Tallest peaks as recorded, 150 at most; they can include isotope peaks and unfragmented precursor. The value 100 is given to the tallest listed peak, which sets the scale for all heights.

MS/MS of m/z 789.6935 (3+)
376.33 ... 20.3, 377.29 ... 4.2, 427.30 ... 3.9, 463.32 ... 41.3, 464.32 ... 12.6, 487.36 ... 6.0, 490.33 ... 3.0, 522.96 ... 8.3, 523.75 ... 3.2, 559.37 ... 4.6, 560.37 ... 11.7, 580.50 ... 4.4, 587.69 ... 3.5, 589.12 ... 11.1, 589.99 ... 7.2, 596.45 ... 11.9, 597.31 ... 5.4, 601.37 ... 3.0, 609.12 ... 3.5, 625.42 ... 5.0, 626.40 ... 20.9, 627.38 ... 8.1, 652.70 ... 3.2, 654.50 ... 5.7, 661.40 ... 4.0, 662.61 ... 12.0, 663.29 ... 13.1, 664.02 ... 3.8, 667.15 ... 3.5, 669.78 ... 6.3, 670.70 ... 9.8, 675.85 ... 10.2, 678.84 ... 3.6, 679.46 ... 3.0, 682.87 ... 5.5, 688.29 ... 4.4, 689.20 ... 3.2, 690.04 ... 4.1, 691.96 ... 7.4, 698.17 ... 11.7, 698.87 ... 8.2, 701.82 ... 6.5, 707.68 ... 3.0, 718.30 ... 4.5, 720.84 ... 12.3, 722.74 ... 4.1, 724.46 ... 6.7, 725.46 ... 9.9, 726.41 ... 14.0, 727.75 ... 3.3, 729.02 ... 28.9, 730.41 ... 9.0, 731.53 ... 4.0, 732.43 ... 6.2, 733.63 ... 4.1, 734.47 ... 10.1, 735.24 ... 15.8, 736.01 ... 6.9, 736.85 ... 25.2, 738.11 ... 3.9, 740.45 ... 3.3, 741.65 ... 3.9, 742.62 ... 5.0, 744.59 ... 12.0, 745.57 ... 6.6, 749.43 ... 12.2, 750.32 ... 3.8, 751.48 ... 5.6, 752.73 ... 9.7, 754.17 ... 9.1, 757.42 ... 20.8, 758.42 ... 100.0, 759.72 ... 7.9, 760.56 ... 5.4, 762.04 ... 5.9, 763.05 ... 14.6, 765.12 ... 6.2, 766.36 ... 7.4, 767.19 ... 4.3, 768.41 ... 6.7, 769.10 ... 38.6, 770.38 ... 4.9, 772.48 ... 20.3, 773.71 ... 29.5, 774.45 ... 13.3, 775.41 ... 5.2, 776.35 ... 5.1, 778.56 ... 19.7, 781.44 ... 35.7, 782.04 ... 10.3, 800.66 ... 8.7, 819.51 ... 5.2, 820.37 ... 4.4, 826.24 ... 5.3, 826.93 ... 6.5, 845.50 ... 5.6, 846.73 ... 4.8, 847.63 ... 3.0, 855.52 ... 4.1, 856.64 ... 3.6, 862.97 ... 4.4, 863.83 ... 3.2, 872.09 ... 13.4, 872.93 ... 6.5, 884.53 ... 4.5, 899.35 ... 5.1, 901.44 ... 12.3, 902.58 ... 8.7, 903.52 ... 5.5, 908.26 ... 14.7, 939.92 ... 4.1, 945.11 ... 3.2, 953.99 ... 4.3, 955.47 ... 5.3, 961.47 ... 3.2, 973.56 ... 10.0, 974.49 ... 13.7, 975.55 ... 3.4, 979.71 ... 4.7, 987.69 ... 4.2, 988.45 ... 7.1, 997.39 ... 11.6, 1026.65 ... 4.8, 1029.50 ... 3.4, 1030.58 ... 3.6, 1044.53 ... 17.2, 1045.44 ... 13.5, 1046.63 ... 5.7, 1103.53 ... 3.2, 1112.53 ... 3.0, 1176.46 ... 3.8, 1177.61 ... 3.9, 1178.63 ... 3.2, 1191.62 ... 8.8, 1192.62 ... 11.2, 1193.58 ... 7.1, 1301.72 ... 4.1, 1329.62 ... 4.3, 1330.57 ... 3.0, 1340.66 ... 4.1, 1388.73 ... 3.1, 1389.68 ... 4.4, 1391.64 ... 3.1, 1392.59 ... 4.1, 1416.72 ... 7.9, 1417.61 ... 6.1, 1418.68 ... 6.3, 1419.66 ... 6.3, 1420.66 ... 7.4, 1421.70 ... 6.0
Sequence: (tmt)-SGLNEDQAM(ox)M(ox)QDC(cam)YSK(tmt) 99%
Share of listed intensity explained: 21% | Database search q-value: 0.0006 | Protein: Serine/threonine-protein kinase SMG1 (SMG1, Q96Q15) | Species: Homo sapiens
Peak annotations:
y1 +K(tmt): 376.33
y2 +S: 463.32
y3 +Y: 626.40
y5 +DC(cam): 901.44
y6 +Q: 1029.50
y7 +M(ox): 1176.46
y8++ +M(ox): 662.61
y9++ +A: 698.17
y14++: 997.39
b3 +(tmt)-SGL: 487.36
b4 +N: 601.37
b5 +E: 730.41
b6 +D: 845.50
b7 +Q: 973.56
b8 +A: 1044.53
b8++: 522.96
b9 +M(ox): 1191.62
b9++: 596.45
y4-H2O: 768.41
b7-H2O: 955.47
y1 M+1: 377.29
y2 M+1: 464.32
y3 M+1: 627.38
b5 M+1: 731.53
y5 M+1: 902.58
b8 M+1: 1045.44

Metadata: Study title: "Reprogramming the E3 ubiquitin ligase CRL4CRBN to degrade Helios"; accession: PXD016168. Material from Homo sapiens was analysed. Sample conditions: run type: fraction series; strain: Jurkat; material: cells; health: T-cell acute lymphoblastic leukemia cell line; time: 4 hours; tmt channels: vehicle (DMSO) x3, ALV1 1 µM, ALV2 1 µM; fraction: 24. Protease for the digest: trypsin. These are CID spectra acquired on Orbitrap Fusion Lumos. The fragment scans are low resolution (about ±0.5 m/z).